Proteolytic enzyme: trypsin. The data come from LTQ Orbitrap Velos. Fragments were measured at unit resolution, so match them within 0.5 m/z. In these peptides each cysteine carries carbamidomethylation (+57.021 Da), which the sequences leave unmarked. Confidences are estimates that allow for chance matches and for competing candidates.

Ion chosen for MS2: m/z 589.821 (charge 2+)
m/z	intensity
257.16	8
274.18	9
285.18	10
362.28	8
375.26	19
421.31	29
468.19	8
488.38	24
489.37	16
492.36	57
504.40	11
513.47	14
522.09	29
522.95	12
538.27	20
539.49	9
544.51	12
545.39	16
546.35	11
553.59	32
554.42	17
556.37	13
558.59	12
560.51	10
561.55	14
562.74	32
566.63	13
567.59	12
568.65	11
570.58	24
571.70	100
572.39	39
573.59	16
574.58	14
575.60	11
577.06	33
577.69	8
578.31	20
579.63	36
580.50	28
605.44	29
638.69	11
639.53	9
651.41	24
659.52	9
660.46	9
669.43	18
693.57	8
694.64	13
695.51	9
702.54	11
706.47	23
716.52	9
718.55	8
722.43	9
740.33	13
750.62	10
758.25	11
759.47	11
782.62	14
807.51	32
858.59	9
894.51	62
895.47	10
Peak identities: 894.51: y8; 492.36: y4; 807.51: y7; 421.31: y3; 605.44: y5; 706.47: y6; 669.43: b6-H2O; 504.40: y9(2+); 285.18: b2; 895.47: y8 13C; 274.18: y2; 257.16: a2 or y2-NH3
Top hit: [+42.0106]-EISTTIAFVR - 0.80